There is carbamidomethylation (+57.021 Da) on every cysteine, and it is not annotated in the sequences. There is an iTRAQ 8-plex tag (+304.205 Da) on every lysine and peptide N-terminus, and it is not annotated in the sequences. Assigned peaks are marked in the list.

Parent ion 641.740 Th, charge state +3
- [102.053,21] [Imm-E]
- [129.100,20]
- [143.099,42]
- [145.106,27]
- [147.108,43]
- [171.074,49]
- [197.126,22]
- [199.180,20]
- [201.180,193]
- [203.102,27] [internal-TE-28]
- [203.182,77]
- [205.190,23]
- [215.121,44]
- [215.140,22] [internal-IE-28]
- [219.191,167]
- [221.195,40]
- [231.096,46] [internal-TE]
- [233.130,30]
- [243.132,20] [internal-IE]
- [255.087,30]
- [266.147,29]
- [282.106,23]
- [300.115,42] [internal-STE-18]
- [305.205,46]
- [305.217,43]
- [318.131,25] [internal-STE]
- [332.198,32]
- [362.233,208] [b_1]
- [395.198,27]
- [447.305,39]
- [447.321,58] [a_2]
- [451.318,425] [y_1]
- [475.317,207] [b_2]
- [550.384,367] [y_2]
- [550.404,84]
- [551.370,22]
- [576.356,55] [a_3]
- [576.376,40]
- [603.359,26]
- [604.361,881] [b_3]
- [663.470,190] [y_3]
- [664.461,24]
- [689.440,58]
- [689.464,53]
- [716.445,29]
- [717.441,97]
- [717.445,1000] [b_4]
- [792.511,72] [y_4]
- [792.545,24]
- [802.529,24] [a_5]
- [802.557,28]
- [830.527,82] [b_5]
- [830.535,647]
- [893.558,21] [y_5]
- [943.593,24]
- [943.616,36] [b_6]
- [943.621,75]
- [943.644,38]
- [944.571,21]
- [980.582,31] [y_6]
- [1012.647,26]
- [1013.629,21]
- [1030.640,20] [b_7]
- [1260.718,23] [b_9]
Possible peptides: {"GIELILSTEIVK": "99%"}
Theoretical neutral mass: 1922.1913 Da
Intensity explained: 62%
Cleavages seen: 11 of 11
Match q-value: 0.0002
Measured neutral mass: 1922.198 Da

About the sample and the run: Sample source (organism): Arachis hypogaea. Sample details: run type: fraction series; material: shell; extract: high-pH reversed-phase peptide fraction; itraq channels: mixed treatment conditions. Proteolysis: trypsin. Spectrometer: TripleTOF 5600.